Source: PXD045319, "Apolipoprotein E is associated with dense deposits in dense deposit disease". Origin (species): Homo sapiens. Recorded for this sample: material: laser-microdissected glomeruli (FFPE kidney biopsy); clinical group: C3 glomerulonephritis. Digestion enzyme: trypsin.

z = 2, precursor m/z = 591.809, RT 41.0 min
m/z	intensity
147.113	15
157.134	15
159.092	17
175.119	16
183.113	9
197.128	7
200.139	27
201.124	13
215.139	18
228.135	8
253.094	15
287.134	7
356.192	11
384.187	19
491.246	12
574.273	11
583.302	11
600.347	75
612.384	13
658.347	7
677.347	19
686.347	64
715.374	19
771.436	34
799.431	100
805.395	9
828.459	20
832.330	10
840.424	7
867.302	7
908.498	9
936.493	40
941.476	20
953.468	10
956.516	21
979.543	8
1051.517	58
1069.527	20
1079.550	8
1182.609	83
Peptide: RTLEGELHDL
ID confidence: more likely than not
Precursor neutral mass: 1181.603 Da
Ions assigned: {"799.431": "b7+", "1182.609": "parent+", "686.347": "b6+", "1051.517": "b9+", "936.493": "b8+", "771.436": "a7+", "384.187": "y3+", "583.302": "parent-NH3++", "908.498": "a8+"}